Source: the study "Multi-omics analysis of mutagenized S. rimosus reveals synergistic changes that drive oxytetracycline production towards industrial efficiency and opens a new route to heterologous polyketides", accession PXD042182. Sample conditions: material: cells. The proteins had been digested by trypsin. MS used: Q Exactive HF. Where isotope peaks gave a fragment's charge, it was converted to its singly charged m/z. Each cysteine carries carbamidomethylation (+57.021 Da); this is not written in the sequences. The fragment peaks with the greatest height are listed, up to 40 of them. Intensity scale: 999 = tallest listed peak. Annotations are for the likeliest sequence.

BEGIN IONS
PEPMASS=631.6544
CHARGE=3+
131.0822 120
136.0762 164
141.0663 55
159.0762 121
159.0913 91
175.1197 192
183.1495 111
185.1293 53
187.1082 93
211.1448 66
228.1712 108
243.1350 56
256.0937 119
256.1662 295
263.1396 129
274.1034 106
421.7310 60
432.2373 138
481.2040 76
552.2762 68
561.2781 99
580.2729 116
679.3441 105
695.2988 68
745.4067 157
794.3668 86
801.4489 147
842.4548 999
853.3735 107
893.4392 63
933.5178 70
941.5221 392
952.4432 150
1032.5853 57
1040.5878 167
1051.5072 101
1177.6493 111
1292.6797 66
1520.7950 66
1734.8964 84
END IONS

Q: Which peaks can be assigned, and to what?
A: 131.0822 a2 | 141.0663 b2-H2O | 159.0762 b2 | 159.0913 immonium W | 175.1197 y1 | 183.1495 int(PL-CO) | 185.1293 int(LA) | 211.1448 int(PL) | 256.0937 b3-H2O | 274.1034 b3 | 421.7310 y7++ | 432.2373 y3 | 481.2040 int(DIDH) | 561.2781 y4 | 745.4067 y6 | 842.4548 y7 | 853.3735 b8 | 941.5221 y8 | 952.4432 b9 | 1040.5878 y9 | 1051.5072 b10 | 1177.6493 y10 | 1292.6797 y11 | 1520.7950 y13 | 1734.8964 y15

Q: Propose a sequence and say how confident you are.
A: ASDVDIDHVVPLAEAWR, probability 99%

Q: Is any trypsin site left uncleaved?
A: No site was missed.

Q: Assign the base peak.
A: The ion y7 gives the peak at m/z 842.4548; it corresponds to the last 7 residues (PLAEAWR), charge 1+.

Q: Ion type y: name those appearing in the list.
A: y1, y3, y4, y6, y7, y8, y9, y10, y11, y13 and y15.